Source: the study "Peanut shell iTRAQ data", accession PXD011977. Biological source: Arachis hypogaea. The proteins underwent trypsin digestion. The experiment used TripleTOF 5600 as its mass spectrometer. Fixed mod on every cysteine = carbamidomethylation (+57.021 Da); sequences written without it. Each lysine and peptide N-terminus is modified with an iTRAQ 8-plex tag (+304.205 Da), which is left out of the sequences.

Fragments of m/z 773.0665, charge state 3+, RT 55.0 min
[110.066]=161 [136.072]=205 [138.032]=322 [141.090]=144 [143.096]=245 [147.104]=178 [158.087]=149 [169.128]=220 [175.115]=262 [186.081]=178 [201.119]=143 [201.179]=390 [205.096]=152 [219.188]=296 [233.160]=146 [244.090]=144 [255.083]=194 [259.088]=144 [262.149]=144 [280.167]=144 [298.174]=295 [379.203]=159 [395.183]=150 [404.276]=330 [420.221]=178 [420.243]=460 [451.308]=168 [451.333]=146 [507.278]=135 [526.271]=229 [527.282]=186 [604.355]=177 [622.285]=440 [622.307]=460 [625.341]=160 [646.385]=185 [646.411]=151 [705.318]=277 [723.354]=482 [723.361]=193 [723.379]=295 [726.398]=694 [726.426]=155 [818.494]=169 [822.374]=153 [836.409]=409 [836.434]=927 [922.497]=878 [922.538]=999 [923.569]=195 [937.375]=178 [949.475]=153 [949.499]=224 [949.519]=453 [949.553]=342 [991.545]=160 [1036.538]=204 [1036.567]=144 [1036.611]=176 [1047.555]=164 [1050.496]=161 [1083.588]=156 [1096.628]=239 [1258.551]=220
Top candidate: DSN[+0.9840]TLLFGQNPVTVFGFR 0.99
Mods: deamidation on N3; Calculated mass: 2316.2057 Da; Neutral mass: 2316.178 Da; Stretches of unproven order: F7-Q9, P11-V12, G16-R18
Interpreted peaks: 379.203 = y3, 526.271 = y4, 625.341 = y5, 726.398 = y6, 922.497 = y8, 1036.567 = y9, 949.499 = y17^2, 420.243 = b1, 507.278 = b2, 622.307 = b3, 723.354 = b4, 836.434 = b5, 949.519 = b6